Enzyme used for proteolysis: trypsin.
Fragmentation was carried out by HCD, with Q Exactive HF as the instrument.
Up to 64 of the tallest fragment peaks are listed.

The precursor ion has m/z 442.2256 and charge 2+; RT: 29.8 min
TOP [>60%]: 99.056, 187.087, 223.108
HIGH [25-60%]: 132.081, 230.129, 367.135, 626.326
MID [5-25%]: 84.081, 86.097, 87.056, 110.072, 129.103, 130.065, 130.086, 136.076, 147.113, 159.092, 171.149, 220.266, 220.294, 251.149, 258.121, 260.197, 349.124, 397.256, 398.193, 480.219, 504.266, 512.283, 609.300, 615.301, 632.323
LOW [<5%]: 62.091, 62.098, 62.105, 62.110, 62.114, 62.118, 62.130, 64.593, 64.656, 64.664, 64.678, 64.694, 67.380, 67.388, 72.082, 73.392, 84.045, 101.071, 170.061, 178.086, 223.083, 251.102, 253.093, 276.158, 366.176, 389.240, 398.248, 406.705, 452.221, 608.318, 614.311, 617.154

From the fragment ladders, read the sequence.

Neutral mass 882.437 Da (precursor m/z 442.2256, 2+).

The y-ion series, read from the C-terminus, with a start of 19.018 (water plus a proton):
y1 147.113: +128.095 = K
y2 260.197: +113.084 = L/I
y3 397.256: +137.059 = H
y4 512.283: +115.027 = D
y5 626.326: +114.043 = N
Whole peptide (MH+) minus the last y ion: 257.12 = a gap that fits A + W, or E + K, or E + Q (order open)

From these steps alone: {257.12}NDHLK. Any L could be I.

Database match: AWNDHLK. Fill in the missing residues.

AW accounts for the 257.12 gap (calc. 257.116).
Its calculated mass is 882.435 Da, and the precursor gives 882.437.

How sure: 0.99
Fragment ions: 84.081 K-17 immonium; 86.097 L/I immonium; 87.056 N immonium; 110.072 H immonium; 129.103 y(1)-18; 130.086 y(1)-17; 147.113 y(1); 159.092 W immonium; 230.129 a(2); 258.121 b(2); 260.197 y(2); 366.176 DHL internal; 367.135 NDH internal; 397.256 y(3); 398.193 y(6)-17(2+); 406.705 y(6)(2+); 480.219 NDHL internal; 512.283 y(4); 608.318 y(5)-18; 609.300 y(5)-17; 626.326 y(5)